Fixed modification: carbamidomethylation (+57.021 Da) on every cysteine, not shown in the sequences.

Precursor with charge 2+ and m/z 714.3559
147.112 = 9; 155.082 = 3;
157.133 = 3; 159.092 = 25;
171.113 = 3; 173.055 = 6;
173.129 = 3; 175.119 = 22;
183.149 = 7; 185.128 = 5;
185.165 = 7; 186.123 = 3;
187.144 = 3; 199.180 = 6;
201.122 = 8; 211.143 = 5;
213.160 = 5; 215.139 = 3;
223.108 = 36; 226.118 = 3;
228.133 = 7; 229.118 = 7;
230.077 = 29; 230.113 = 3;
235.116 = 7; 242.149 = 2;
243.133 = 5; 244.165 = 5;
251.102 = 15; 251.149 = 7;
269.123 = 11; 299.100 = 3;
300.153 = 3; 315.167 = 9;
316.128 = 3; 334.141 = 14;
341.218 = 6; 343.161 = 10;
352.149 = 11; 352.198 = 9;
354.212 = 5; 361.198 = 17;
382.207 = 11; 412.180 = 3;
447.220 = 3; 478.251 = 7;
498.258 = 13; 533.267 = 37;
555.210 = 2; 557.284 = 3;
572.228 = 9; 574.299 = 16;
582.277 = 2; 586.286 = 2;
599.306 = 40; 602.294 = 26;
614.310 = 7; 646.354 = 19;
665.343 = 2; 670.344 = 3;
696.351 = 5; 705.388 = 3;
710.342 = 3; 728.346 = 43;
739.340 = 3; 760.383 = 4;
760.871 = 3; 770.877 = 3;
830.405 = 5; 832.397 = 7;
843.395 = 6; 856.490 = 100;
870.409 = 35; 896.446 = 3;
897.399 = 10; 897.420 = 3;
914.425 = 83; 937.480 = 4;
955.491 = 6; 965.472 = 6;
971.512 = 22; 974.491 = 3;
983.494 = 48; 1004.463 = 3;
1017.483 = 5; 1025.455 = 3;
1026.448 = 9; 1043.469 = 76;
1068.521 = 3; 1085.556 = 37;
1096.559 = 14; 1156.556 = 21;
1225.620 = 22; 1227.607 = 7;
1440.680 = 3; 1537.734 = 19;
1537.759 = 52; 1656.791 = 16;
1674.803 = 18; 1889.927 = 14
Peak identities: y1 +R 175.119 | y5 533.267 | y6 +L 646.354 | y8 +PL 856.490 | y9 +D 971.512 | y10 +N 1085.556 | b2 +DG 173.055 | b3 +G 230.077 | b4 +L 343.161 | b6 +ND 572.228 | y10-NH3 1068.521 | b6-NH3 555.210 | a4 315.167 | int GGL 228.133
Sequence: DGGLNDPLLGSVDR (confidence 90%)
Modified residues: none
Theoretical neutral mass: 1426.7052 Da
Precursor error: -5.6 ppm
Cleavages seen: 8 of 13
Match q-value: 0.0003
From protein: DNA-directed RNA polymerase subunit (SMACR_05005, A0A8S9A4X7)
Precursor neutral mass: 1426.697 Da
Residues whose order the peaks leave open: D1-G2, P7-L8, G10-D13

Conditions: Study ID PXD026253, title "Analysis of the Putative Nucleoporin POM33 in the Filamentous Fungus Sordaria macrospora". The biological source of the sample is Sordaria macrospora. Recorded for this sample: material: mycelium; medium: biomalt maize medium (BMM), liquid; time: 3 days growth; extract: anti-TagRFP-T pulldown, in-gel tryptic digest. Proteins were digested with trypsin. The measurements were made on Q Exactive HF. Processing: isotope clusters collapsed and converted to charge 1; other peaks left as measured.